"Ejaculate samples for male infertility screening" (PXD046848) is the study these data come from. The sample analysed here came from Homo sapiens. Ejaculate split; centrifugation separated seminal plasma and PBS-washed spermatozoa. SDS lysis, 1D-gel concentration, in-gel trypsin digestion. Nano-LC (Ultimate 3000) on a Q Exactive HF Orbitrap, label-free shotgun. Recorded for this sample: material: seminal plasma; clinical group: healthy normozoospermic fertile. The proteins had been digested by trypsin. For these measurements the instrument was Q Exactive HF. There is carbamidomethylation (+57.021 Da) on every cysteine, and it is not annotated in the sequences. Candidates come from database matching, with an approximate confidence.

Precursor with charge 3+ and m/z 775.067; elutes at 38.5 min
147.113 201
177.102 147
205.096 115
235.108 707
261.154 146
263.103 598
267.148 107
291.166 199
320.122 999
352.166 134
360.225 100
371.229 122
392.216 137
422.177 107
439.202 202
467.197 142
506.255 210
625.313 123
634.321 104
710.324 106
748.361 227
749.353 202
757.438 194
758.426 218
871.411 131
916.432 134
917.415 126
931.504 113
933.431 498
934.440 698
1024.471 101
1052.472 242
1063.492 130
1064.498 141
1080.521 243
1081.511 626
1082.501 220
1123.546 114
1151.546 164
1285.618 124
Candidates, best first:
#1 RTQGGSQSSYVLQTEELVVNK (0.90)
Share of listed intensity explained: 16%
Backbone bonds with an ion: 6 of 20
Protein: Semenogelin-2 (SEMG2, Q02383)
Position in protein: 185-205
Species: Homo sapiens
Precursor neutral mass: 2322.179 Da
Peptide ends: one end was not made by the enzyme
Residues whose order the peaks leave open: R1-Y10, L12-Q13, T14-V18
Peak identities: b20-NH3++ 1080.521, b10+ 1052.472, y1+ 147.113, b11+ 1151.546, y2+ 261.154, b9-H2O+ 871.411, a11+ 1123.546, y8+ 931.504, y3+ 360.225